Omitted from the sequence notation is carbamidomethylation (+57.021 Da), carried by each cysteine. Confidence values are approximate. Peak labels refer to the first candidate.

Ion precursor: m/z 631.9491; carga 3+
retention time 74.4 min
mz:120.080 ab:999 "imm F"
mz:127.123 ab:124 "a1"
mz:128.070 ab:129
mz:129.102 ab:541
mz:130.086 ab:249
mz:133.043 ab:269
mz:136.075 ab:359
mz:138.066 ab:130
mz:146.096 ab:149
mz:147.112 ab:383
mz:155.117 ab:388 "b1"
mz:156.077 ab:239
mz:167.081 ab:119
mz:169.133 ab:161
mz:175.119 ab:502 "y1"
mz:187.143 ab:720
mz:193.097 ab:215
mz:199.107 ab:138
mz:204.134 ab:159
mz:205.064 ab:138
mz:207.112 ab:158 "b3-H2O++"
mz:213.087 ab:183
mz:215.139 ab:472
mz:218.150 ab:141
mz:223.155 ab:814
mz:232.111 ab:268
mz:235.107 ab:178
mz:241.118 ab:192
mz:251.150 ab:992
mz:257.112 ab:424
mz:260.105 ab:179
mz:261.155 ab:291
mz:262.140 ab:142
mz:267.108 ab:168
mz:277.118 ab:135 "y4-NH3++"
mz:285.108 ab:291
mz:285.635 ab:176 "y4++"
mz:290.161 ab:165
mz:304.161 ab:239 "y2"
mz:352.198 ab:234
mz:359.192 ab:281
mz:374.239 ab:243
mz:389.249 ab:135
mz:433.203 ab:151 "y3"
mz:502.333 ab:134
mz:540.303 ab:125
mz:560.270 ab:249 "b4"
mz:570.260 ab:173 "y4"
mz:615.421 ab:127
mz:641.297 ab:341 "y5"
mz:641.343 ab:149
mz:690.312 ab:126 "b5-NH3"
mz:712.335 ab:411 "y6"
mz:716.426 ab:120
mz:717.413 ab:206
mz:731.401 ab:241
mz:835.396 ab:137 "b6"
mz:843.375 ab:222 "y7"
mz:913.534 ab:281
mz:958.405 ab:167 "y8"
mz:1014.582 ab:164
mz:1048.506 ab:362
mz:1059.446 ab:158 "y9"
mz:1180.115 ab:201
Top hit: (+26.02)-KFEEFQTDMAAHEER
Match confidence: 0.70

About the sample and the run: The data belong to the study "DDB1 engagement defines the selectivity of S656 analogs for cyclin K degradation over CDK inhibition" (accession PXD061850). Species of origin: Homo sapiens. Recorded for this sample: strain: OCI-AML5; material: cells. Cleaved with trypsin. Fragmentation by HCD; spectra measured on Q Exactive HF.